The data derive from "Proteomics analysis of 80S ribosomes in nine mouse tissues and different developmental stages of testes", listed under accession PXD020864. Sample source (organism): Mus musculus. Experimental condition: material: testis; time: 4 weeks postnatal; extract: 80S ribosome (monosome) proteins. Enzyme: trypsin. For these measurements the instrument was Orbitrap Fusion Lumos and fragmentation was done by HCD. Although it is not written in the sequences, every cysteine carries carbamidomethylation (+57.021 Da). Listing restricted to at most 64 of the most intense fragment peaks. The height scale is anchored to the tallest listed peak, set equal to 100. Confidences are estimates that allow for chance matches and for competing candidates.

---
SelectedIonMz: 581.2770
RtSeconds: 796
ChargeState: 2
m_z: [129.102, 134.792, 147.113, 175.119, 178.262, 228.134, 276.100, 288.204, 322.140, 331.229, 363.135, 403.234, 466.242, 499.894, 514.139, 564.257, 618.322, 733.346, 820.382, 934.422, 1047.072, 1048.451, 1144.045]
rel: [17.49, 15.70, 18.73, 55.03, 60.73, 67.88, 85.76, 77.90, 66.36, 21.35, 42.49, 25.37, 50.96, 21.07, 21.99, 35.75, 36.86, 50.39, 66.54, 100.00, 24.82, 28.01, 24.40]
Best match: LNNSDSQDIR - 0.99
Mods: none; Theoretical neutral mass: 1160.5422 Da; Error: -2.3 ppm; Bonds covered: 8 of 9; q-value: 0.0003; Protein: TRAF-type zinc finger domain-containing protein 1 (Trafd1, Q3UDK1); Location: 485-494; Order taken from the database: S6-Q7
Assignments: 175.119 (y1 +R), 288.204 (y2 +I), 403.234 (y3 +D), 618.322 (y5 +SQ), 733.346 (y6 +D), 820.382 (y7 +S), 934.422 (y8 +N), 1048.451 (y9 +N), 228.134 (b2 +LN)